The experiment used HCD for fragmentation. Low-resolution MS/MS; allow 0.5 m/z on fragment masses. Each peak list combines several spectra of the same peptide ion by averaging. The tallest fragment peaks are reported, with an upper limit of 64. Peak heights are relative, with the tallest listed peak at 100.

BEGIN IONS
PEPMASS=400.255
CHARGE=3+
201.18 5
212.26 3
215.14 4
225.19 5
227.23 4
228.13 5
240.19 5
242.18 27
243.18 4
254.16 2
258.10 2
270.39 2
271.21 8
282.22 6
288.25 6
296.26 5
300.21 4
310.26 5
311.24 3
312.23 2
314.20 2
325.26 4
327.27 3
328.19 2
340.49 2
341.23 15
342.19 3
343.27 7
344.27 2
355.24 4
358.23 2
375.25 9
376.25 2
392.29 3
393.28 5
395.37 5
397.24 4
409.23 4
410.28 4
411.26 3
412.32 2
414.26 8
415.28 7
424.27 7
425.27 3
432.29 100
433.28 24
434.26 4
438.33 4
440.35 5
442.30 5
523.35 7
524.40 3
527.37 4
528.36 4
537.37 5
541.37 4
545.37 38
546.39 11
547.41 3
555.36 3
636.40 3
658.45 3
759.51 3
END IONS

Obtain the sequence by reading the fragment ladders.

With m/z 400.255 and charge 3+, the precursor has a neutral mass of 1197.743 Da.

With water plus a proton (19.018) as the starting point, the y ladder from the C-terminus reads:
y2 288.25: +269.23 = possibly L/I + R
y3 375.25: +87.00 = S
y4 432.29: +57.04 = G
y5 545.37: +113.08 = L/I
y6 658.45: +113.08 = L/I
y7 759.51: +101.06 = T
Between the last y ion and the whole peptide (MH+): 439.24 = a gap (residues unknown)

The b-ion series, read from the N-terminus, with a start of 1.007 (one proton):
b2 242.18: +241.17 = possibly K/Q + L/I
b3 341.23: +99.05 = V
b4 440.35: +99.12 = V
b5 541.37: +101.02 = T

Together the steps give <gap 241.17>VVTLLGS<gap 269.23>, with each open stretch written as its mass. L stands for leucine or isoleucine, which have the same mass.

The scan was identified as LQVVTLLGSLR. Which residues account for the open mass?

LQ accounts for the 241.17 gap (calc. 241.143).
LR accounts for the 269.23 gap (calc. 269.185).
The whole peptide comes to 1197.745 Da, against 1197.743 measured.

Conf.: firm
Identified fragments: {"288.25": "y2", "375.25": "y3", "432.29": "y4", "545.37": "y5", "658.45": "y6", "759.51": "y7", "242.18": "b2", "341.23": "b3", "440.35": "b4", "541.37": "b5", "414.26": "y4-H2O", "271.21": "b5^2+ or y2-NH3", "376.25": "y3 isotope", "433.28": "y4 isotope", "546.39": "y5 isotope"}